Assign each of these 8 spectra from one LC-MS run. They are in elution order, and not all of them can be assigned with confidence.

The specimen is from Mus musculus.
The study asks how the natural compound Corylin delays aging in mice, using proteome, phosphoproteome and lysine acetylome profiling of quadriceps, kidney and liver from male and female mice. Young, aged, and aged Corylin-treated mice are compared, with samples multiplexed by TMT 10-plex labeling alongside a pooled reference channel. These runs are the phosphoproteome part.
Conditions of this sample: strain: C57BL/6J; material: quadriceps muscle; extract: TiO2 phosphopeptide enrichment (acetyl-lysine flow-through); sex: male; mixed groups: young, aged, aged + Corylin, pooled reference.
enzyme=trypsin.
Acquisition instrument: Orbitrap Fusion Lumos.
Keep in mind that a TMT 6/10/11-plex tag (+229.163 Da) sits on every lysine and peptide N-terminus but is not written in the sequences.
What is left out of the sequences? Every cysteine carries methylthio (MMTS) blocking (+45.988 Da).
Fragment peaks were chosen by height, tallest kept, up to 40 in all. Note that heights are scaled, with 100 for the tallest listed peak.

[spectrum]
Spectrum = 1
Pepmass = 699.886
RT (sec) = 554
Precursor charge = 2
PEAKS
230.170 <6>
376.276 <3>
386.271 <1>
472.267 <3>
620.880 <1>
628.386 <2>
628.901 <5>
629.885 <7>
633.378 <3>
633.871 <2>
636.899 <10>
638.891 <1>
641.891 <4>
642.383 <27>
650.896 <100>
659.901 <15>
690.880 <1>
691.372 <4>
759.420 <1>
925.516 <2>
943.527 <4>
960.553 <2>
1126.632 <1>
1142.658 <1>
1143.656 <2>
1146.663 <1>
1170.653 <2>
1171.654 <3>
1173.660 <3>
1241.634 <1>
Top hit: RRGS[Phospho]QEK, almost certain, 99%
Annotated peaks: 376.276 = y(1) +K, 633.378 = y(3) +QE, 386.271 = b(1) +R, 759.420 = y(5)-H3PO4, 925.516 = b(6)-H3PO4, 650.896 = precursor-H3PO4^2, 690.880 = precursor-H2O^2, 691.372 = precursor-NH3^2, 230.170 = intact tag

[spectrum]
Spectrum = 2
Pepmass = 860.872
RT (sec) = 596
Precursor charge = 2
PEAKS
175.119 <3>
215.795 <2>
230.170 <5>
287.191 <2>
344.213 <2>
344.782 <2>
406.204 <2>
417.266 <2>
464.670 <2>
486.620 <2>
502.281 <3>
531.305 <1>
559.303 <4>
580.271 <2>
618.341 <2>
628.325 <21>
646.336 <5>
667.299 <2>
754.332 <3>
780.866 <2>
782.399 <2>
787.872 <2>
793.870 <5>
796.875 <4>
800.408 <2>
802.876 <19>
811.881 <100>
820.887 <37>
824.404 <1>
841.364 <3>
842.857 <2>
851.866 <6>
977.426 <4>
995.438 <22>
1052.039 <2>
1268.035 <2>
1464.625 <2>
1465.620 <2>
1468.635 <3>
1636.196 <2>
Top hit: GGTGGS[Phospho]PGSSSSSGSSR, highly likely, 95%
Annotated peaks: 175.119 = y(1) +R, 406.204 = y(4) +GSS, 580.271 = y(6) +SS, 667.299 = y(7) +S, 754.332 = y(8) +S, 841.364 = y(9) +S, 995.438 = y(11) +PG, 287.191 = b(1) +G, 344.213 = b(2) +G, 502.281 = b(4) +TG, 559.303 = b(5) +G, 977.426 = y(11)-H2O, 628.325 = b(6)-H3PO4, 782.399 = b(8)-H3PO4, 417.266 = a(3), 531.305 = a(5), 811.881 = precursor-H3PO4^2, 851.866 = precursor-H2O^2, 230.170 = intact tag

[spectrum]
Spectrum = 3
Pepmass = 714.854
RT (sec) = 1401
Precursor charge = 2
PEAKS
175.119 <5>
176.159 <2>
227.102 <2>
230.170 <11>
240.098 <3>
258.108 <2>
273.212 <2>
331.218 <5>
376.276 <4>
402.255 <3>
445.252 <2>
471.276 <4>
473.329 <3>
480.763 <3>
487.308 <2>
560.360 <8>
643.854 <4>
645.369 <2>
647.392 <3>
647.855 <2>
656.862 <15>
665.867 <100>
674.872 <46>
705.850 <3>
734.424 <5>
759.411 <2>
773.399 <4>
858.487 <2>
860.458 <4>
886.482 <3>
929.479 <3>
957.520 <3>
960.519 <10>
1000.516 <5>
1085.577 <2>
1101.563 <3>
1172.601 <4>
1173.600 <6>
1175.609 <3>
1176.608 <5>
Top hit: TAS[Phospho]TNSIAQAR, almost certain, 98%
Annotated peaks: 175.119 = y(1) +R, 445.252 = y(4) +AQA, 645.369 = y(6) +SI, 759.411 = y(7) +N, 860.458 = y(8) +T, 331.218 = b(1) +T, 402.255 = b(2) +A, 929.479 = y(9)-H3PO4, 1000.516 = y(10)-H3PO4, 471.276 = b(3)-H3PO4, 773.399 = b(6)-H3PO4, 886.482 = b(7)-H3PO4, 957.520 = b(8)-H3PO4, 1085.577 = b(9)-H3PO4, 665.867 = precursor-H3PO4^2, 705.850 = precursor-H2O^2, 230.170 = intact tag

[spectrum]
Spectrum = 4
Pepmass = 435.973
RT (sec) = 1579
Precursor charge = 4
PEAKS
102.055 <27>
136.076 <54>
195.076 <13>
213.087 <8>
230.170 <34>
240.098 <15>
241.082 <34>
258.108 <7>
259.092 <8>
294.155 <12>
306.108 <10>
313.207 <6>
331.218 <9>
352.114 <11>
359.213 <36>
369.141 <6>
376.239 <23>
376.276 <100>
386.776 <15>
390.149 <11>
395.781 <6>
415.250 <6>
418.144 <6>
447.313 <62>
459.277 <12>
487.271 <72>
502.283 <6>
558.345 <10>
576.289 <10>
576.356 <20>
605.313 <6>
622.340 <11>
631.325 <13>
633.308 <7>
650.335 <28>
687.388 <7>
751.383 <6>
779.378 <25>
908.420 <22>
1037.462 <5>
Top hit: EQYEEEQEAK, almost certain, 99%
Annotated peaks: 376.276 = y(1) +K, 447.313 = y(2) +A, 576.356 = y(3) +E, 359.213 = b(1) +E, 487.271 = b(2) +Q, 650.335 = b(3) +Y, 779.378 = b(4) +E, 908.420 = b(5) +E, 1037.462 = b(6) +E, 558.345 = y(3)-H2O, 687.388 = y(4)-NH3, 633.308 = b(3)-NH3, 331.218 = a(1), 459.277 = a(2), 622.340 = a(3), 751.383 = a(4), 240.098 = internal-EQ-H2O, 241.082 = internal-EE-H2O, 258.108 = internal-EQ, 259.092 = internal-EE, 102.055 = imm(E), 136.076 = imm(Y), 230.170 = intact tag

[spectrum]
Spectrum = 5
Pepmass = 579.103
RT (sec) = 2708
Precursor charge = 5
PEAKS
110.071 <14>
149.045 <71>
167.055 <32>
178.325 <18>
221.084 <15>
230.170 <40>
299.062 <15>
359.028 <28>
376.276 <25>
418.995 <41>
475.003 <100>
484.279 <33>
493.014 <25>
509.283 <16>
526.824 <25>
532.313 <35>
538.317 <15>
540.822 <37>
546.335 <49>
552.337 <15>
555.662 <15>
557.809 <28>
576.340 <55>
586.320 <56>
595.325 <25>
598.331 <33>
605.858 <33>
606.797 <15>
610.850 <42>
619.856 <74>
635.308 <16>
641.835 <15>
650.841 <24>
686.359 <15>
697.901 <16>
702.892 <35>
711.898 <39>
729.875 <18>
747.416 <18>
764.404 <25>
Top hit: AADRLPNLASPSAEGPPRPS[Phospho]PGTAPR, highly likely, 90%
Annotated peaks: 598.331 = y(6), 606.797 = y(11)^2, 635.308 = y(12)^2 +G, 484.279 = b(7)^2, 540.822 = b(8)^2 +L, 576.340 = b(9)^2 +A, 619.856 = b(10)^2 +S, 711.898 = b(12)^2 +PS, 747.416 = b(13)^2 +A, 764.404 = y(8)-H3PO4, 509.283 = y(10)-H3PO4^2, 557.809 = y(11)-H3PO4^2, 586.320 = y(12)-H3PO4^2, 650.841 = y(13)-H3PO4^2, 686.359 = y(14)-H3PO4^2, 729.875 = y(15)-H3PO4^2, 532.313 = b(8)-NH3^2, 610.850 = b(10)-H2O^2, 702.892 = b(12)-H2O^2, 230.170 = intact tag

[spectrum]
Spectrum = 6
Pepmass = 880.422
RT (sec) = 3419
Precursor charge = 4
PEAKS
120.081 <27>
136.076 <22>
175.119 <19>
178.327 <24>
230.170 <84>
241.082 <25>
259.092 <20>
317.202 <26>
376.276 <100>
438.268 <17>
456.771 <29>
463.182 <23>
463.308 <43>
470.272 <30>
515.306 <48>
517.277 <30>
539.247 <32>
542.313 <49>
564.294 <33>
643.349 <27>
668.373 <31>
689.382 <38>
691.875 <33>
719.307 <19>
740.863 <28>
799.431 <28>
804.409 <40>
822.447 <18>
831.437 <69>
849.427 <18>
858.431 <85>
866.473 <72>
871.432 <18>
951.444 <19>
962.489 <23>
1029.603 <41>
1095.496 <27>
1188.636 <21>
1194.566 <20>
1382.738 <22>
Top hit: SPGAFDM[Oxidation]SGVGGSLAESVGSPPPAAT[Phospho]PTPTPPTR, highly likely, 90%
Annotated peaks: 175.119 = y(1) +R, 470.272 = y(4) +PPT, 668.373 = y(6) +PT, 866.473 = y(8) +PT, 740.863 = y(14)^2, 317.202 = b(1) +S, 542.313 = b(4) +PGA, 689.382 = b(5) +F, 804.409 = b(6) +D, 951.444 = b(7) +M[Oxidation], 1095.496 = b(9) +SG, 1194.566 = b(10) +V, 1188.636 = y(12)-H3PO4, 643.349 = y(13)-H3PO4^2, 1382.738 = y(14)-H3PO4, 691.875 = y(14)-H3PO4^2, 120.081 = imm(F), 230.170 = intact tag

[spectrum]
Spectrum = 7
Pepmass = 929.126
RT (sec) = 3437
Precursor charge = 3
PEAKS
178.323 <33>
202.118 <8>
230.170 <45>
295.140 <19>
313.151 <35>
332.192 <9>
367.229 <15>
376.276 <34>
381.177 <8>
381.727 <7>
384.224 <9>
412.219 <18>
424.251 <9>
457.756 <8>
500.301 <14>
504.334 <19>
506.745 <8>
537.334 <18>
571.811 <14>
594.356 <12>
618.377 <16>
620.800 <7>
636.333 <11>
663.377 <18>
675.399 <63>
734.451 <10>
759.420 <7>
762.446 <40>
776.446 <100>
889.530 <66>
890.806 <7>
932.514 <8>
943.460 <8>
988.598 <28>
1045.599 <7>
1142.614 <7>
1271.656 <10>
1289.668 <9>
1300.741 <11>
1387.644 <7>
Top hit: HGIGS[Phospho]VTS[Phospho]IDEPSQVITGNQK, about even, 55%; alternatively HGIGS[Phospho]VT[Phospho]SIDEPSQVITGNQK, about even, 40%
Annotated peaks for the first candidate: 376.276 = y(1) +K, 504.334 = y(2) +Q, 618.377 = y(3) +N, 675.399 = y(4) +G, 776.446 = y(5) +T, 889.530 = y(6) +I, 988.598 = y(7) +V, 1300.741 = y(10) +PSQ, 367.229 = b(1) +H, 424.251 = b(2) +G, 537.334 = b(3) +I, 594.356 = b(4) +G, 381.177 = b(5)^2 +S[Phospho], 759.420 = y(5)-NH3, 663.377 = b(5)-H3PO4, 332.192 = b(5)-H3PO4^2, 762.446 = b(6)-H3PO4, 381.727 = b(6)-H3PO4^2, 943.460 = b(7)-H2O, 1387.644 = b(11)-H3PO4, 295.140 = internal-PSQ-H2O, 313.151 = internal-PSQ, 412.219 = internal-PSQV, 230.170 = intact tag

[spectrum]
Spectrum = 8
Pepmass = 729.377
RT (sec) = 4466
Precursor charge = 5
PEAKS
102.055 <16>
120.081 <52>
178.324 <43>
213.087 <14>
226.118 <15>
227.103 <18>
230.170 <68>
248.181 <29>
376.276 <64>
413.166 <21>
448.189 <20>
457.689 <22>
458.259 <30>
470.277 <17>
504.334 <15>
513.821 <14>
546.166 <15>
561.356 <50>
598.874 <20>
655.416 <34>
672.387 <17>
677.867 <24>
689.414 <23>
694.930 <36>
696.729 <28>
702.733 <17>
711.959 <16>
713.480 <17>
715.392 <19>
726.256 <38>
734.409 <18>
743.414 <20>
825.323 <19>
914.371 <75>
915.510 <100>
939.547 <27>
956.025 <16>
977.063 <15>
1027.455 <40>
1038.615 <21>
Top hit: CS[Phospho]PTVALVEFSSNPQLKNEVPEQGQK, highly likely, 90%
Annotated peaks: 376.276 = y(1) +K, 504.334 = y(2) +Q, 561.356 = y(3) +G, 689.414 = y(4) +Q, 915.510 = y(6) +PE, 458.259 = y(6)^2, 977.063 = y(13)^2, 546.166 = b(2) +CS[Phospho], 914.371 = b(6), 1027.455 = b(7) +L, 672.387 = y(4)-NH3, 448.189 = b(2)-H3PO4, 726.256 = b(4)-H2O, 825.323 = b(5)-H2O, 226.118 = internal-PQ, 227.103 = internal-PE, 939.547 = internal-PQLKNE, 102.055 = imm(E), 120.081 = imm(F), 230.170 = intact tag